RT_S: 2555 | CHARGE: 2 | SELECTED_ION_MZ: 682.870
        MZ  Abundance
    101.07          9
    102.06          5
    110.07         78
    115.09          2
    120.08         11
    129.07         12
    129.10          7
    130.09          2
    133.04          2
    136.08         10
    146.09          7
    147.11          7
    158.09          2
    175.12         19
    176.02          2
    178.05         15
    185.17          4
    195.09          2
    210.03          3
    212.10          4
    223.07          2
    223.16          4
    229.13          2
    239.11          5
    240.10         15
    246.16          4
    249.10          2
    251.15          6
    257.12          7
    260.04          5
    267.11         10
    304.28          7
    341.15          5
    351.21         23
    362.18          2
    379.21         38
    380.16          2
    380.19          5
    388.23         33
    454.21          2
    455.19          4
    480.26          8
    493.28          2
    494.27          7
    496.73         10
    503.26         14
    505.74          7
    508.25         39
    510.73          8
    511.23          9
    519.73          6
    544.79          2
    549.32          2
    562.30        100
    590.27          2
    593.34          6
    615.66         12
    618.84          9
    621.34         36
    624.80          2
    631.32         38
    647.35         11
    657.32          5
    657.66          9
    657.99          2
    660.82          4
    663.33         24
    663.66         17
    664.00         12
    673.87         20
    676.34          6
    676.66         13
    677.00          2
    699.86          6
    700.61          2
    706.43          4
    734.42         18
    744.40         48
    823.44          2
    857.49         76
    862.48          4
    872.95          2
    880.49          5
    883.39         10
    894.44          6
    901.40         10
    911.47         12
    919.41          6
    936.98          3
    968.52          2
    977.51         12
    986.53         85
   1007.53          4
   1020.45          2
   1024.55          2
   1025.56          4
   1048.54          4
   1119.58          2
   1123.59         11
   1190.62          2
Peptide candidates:
  AGLHELIQDAAAR, probability 99%
Matched intensity: 69%; Cleavages seen: 12 of 12; Source protein: Zinc finger protein 775 (ZNF775, Q96BV0); Protein positions: 222-234; Protein's organism: Homo sapiens; Neutral mass: 1363.725 Da; Residues the ladder does not order: none
Ions assigned: 101.07 (a2+); 102.06 (E immonium); 110.07 (H immonium); 129.07 (b2+); 158.09 (y1-NH3+); 175.12 (y1+); 223.16 (int(LH-CO)); 229.13 (y2-NH3+); 239.11 (int(HE-CO)); 246.16 (y2+); 249.10 (int(HE-H2O)); 251.15 (int(LH)); 267.11 (int(HE)); 351.21 (a4+); 362.18 (int(LHE-H2O)); 379.21 (b4+); 380.19 (int(LHE)); 388.23 (y4+); 480.26 (b9-H2O++); 493.28 (int(LHEL)); 503.26 (y5+); 508.25 (b5+); 562.30 (y10++); 593.34 (a6+); 618.84 (y11++); 621.34 (b6+); 631.32 (y6+); 647.35 (y12++); 673.87 (precursor-H2O++); 706.43 (a7+); 734.42 (b7+); 744.40 (y7+); 857.49 (y8+); 862.48 (b8+); 968.52 (y9-H2O+); 977.51 (b9+); 986.53 (y9+); 1048.54 (b10+); 1119.58 (b11+); 1123.59 (y10+); 1190.62 (b12+)

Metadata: Material from Homo sapiens was analysed. The sample: strain: U2OS; material: cells; method: Q Exactive HF; fraction: F4. enzyme=trypsin. Precursor fragmentation: HCD.